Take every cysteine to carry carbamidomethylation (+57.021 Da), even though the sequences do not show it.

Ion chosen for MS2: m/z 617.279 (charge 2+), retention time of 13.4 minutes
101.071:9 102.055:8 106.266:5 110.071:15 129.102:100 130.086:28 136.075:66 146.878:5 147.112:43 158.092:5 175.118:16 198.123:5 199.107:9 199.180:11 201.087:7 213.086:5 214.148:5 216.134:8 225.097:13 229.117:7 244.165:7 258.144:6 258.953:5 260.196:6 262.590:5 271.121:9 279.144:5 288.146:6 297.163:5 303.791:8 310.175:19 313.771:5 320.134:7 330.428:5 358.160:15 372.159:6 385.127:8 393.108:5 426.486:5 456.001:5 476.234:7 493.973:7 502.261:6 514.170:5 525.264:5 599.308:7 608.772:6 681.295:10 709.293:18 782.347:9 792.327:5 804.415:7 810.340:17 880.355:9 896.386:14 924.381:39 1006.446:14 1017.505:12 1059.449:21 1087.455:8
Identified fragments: 147.112 [y1 +K], 310.175 [y2 +Y], 525.264 [y4 +TN], 288.146 [b2 +MR], 709.293 [b5 +EYE], 810.340 [b6 +T], 924.381 [b7 +N], 1087.455 [b8 +Y], 129.102 [y1-H2O], 130.086 [y1-NH3], 271.121 [b2-NH3], 792.327 [b6-H2O], 681.295 [a5], 782.347 [a6], 896.386 [a7], 1059.449 [a8], 608.772 [precursor-NH3^2], 102.055 [imm E], 136.075 [imm Y]
Suggested sequence: MREYETNYK, 98%
Chemical formula: C53H80N14O18S | Share of listed intensity explained: 59% | Backbone bonds with an ion: 5 of 8 | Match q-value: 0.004 | Precursor neutral mass: 1232.543 Da

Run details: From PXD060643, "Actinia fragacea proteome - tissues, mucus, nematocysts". Sample from Actinia fragacea. Experimental condition: extract: SDT buffer protein extract, trypsin digest. Digestion: trypsin. MS instrument: Q Exactive HF | fragmentation: HCD.